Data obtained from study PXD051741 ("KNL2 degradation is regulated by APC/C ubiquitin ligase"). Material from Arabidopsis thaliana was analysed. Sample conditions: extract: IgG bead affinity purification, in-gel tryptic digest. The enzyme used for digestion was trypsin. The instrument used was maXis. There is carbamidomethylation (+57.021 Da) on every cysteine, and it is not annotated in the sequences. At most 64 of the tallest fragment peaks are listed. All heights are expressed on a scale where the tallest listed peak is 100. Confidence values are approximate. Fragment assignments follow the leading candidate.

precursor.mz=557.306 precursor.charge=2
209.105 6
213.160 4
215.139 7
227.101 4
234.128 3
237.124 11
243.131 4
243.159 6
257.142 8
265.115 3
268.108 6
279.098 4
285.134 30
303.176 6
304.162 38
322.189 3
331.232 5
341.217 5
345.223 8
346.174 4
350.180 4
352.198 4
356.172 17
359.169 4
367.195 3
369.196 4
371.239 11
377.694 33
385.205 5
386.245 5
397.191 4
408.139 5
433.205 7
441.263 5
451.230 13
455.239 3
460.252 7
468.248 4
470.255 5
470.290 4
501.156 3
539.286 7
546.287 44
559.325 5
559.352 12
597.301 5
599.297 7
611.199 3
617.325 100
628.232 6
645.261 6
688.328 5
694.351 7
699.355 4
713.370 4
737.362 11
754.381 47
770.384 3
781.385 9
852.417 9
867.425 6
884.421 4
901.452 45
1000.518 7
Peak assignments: y2 = 304.16, y3 = 433.21, y4 = 546.29, y5 = 617.33, y6 = 754.38, y6^2 = 377.69, y7 = 901.45, y7^2 = 451.23, y8 = 1000.52, b2 = 213.16, b8^2 = 470.26, y6-17 = 737.36, y7-17 = 884.42, internal HA = 209.11, internal FH = 285.13, internal HAL = 322.19, internal FHA = 356.17, internal VFHA = 455.24
Proposed peptide: LVFHALEER (prob. 99%)
PTMs: none | Elemental formula: C51H80N14O14 | Monoisotopic mass: 1112.5978 Da | Explained intensity: 62% | Bonds covered: 8 of 8 | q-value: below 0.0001 | Precursor neutral mass: 1112.597 Da | Stretches of unproven order: none